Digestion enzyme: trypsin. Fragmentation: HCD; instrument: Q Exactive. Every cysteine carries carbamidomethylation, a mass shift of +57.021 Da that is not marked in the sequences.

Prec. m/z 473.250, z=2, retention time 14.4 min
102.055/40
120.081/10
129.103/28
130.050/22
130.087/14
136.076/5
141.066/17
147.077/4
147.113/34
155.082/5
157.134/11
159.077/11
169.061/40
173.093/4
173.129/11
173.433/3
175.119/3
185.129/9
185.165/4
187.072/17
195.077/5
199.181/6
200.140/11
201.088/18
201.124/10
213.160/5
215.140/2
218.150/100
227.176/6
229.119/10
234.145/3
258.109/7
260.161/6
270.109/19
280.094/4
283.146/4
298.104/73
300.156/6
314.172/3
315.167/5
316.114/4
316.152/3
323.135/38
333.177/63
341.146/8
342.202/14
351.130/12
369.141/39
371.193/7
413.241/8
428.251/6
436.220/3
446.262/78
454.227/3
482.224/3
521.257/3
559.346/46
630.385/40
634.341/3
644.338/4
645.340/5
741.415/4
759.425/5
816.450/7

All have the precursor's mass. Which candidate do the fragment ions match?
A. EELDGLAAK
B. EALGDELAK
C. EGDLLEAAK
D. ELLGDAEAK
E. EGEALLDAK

Choice E, EGEALLDAK. Totals of matched b and y ions: 3 for A, 6 for B, 5 for C, 4 for D and 10 for E.

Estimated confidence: 99%
Fragment annotation:
y2: 218.15
y4: 446.26
b3-18: 298.10
y3: 333.18
y5: 559.35
a1: 102.06
b2-18: 169.06
y6: 630.39
b4-18: 369.14
y1: 147.11
y1-18: 129.10
internal EA: 201.09
b2: 187.07
internal LLD: 342.20
y1-17: 130.09
y2-18: 200.14
internal AL-28: 157.13
a2: 159.08
internal LD: 229.12
y2-17: 201.12
internal AL: 185.13
internal ALLD: 413.24
internal GEA: 258.11
internal GEAL: 371.19
y8: 816.45
internal LL-28: 199.18
internal LDA: 300.16
internal LL: 227.18
y4-18: 428.25
y7: 759.43
y3-18: 315.17
b3: 316.11
y7-18: 741.42
internal EA-28: 173.09
b5-18: 482.22
y3-17: 316.15
internal EAL: 314.17